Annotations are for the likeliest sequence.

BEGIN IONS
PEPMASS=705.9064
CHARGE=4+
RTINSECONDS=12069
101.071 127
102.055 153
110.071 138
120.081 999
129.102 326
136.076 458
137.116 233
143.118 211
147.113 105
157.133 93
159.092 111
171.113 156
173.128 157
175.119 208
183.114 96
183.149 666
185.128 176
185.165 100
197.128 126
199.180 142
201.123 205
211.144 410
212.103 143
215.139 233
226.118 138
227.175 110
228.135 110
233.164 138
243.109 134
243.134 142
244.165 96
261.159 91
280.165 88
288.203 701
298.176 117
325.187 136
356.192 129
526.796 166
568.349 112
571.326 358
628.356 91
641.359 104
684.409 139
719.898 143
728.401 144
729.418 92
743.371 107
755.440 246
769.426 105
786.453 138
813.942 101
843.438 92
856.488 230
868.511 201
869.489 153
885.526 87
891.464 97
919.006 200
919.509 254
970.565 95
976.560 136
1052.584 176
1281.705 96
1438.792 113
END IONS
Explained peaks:
175.119	y1
288.203	y2
571.326	y5
684.409	y6
755.440	y7
1438.792	y13
719.898	y13++
813.942	y15++
919.006	y17++
261.159	b2
729.418	b6
786.453	b7
885.526	b8
769.426	b7-NH3
233.164	a2
280.165	internal PLS-H2O
298.176	internal PLS
356.192	internal INQ
101.071	imm Q
102.055	imm E
120.081	imm F
919.509	y17++ isotope
Candidate: FINQLLGVVPLSTPTEDKLALPADIR
Confidence in the match: 99%
Modifications: none
Mass error: +6.0 ppm
Cleavages seen: 12 of 25
Protein match: N-alpha-acetyltransferase 25, NatB auxiliary subunit (NAA25, Q14CX7)
Species: Homo sapiens
Observed mass: 2819.596 Da
Residues the ladder does not order: F1-I2, N3-L6, P10-L11, S12-T13, P14-L19, P22-D24

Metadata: Species: Homo sapiens. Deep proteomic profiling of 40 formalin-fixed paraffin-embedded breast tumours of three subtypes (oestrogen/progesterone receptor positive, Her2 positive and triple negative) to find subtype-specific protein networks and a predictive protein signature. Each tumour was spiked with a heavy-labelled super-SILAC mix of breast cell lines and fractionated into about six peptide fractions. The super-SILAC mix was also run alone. Sample details: material: breast tumour tissue (FFPE) spiked with super-SILAC mix. Digested with trypsin. Tandem mass spectra were obtained by HCD.